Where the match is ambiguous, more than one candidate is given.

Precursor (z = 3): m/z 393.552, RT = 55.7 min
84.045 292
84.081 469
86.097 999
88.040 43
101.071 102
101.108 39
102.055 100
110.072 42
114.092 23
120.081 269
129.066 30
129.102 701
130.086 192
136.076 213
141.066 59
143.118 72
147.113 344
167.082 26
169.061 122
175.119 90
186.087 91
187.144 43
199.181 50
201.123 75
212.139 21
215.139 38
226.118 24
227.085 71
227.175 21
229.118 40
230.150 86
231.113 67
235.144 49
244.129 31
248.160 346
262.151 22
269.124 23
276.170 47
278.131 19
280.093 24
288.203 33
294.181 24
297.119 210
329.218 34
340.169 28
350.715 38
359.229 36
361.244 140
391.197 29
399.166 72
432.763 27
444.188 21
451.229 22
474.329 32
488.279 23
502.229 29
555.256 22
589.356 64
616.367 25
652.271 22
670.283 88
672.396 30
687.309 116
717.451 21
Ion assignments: 147.113: y1 +K, 248.160: y2 +T, 361.244: y3 +I, 474.329: y4 +I, 589.356: y5 +D, 717.451: y6 +K, 359.229: y6^2+, 432.763: y7^2+ +F, 129.102: y1-H2O, 130.086: y1-NH3, 230.150: y2-H2O, 350.715: y6-NH3^2+, 488.279: y8-NH3^2+, 169.061: b2-H2O, 297.119: b3-H2O, 444.188: b4-H2O, 687.309: b6-H2O, 102.055: a1, 186.087: int GQ, 187.144: int IT-CO, 199.181: int II-CO, 201.123: int DI-CO, 215.139: int IT, 227.175: int II, 229.118: int DI, 244.129: int KD, 276.170: int FK, 391.197: int FKD, 84.045: imm(E-H2O), 84.081: imm(K-NH3), 86.097: imm(L/I), 88.040: imm(D), 101.071: imm(Q), 101.108: imm(K), 120.081: imm(F)
Top hit: EGQFKDIITK
Match probability: 99%
Share of listed intensity explained: 80% | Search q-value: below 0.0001 | Measured neutral mass: 1177.634 Da

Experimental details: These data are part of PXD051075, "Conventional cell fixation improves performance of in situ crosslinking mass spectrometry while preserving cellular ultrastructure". Species listed for the study: Escherichia coli and Homo sapiens. Conditions of this sample: strain: A549; material: cells; treatment: 4% formaldehyde fixation + 0.1% Triton X-100 permeabilization; dose: 1 mM labeling reagent; time: 30 min labeling; medium: Ham's F-12K with 10% FBS. Enzymatic digestion was performed using trypsin. Recorded with HCD fragmentation (instrument: Orbitrap Eclipse).